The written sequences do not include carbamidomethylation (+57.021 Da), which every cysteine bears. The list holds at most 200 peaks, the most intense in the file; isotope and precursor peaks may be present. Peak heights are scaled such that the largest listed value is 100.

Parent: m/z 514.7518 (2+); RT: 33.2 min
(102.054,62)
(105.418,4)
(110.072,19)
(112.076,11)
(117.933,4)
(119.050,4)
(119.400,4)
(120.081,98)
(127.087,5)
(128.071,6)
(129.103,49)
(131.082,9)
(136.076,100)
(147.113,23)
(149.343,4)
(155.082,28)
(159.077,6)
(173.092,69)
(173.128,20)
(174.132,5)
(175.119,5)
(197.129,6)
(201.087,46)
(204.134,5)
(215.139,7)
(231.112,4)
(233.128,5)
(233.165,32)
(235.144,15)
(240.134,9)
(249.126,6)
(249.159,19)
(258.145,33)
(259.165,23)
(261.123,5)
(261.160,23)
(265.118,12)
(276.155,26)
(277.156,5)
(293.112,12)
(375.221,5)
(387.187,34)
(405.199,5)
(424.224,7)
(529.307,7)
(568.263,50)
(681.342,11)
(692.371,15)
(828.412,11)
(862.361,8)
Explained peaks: 147.113 -> y(1) +K; 276.155 -> y(2) +E; 405.199 -> y(3) +E; 568.263 -> y(4) +Y; 681.342 -> y(5) +I; 828.412 -> y(6) +F; 201.087 -> b(2) +AE; 129.103 -> y(1)-18; 258.145 -> y(2)-18; 387.187 -> y(3)-18; 173.092 -> a(2); 233.165 -> int FI-28; 249.159 -> int IY-28; 261.160 -> int FI; 265.118 -> int YE-28; 277.156 -> int IY; 293.112 -> int YE; 424.224 -> int FIY; 102.054 -> immonium E; 120.081 -> immonium F; 136.076 -> immonium Y
Best candidate: AEFIYEEK, 0.99
Mods: none; Molecular formula: C48H69N9O16; Theoretical neutral mass: 1027.4862 Da; Precursor error: +2.7 ppm; Residues the ladder does not order: A1-E2

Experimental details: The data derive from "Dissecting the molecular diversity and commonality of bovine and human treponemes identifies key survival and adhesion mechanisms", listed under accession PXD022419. Experimental condition: organism: Treponema pedis; material: cell pellet. The enzyme used for digestion was trypsin. Spectra from Q Exactive.